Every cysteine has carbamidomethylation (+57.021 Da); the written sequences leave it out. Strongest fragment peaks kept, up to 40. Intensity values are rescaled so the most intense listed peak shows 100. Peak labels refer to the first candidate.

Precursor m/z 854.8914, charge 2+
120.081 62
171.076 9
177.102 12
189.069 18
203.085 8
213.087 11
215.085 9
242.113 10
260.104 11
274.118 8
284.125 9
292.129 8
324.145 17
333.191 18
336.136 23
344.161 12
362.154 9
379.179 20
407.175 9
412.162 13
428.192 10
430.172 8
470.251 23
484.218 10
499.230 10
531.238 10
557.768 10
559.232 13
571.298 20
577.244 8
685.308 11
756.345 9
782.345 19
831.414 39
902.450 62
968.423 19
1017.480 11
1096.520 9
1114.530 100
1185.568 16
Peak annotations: 333.19 = y2; 470.25 = y3; 571.30 = y4; 831.41 = y6; 902.45 = y7; 1017.48 = y8; 1114.53 = y9; 557.77 = y9++; 1185.57 = y10; 189.07 = b2; 336.14 = b3; 1096.52 = y9-H2O; 577.24 = b6-H2O; 213.09 = int. PD; 274.12 = int. GFS-H2O; 284.13 = int. APD; 292.13 = int. GFS; 324.15 = int. HW; 499.23 = int. PYTH; 685.31 = int. PYTHW; 120.08 = immonium F
Possible identities:
1) MGFSTAPDAPYTHWK [high, 99%]
Elemental formula: C79H109N19O22S
Calculated mass: 1707.7715 Da
Protein: Protein arginine N-methyltransferase 8 (PRMT8, Q9NR22)
Neutral mass: 1707.768 Da

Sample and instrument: The sample under study is from Homo sapiens. Digestion protease: trypsin. Tandem mass spectra were obtained by HCD.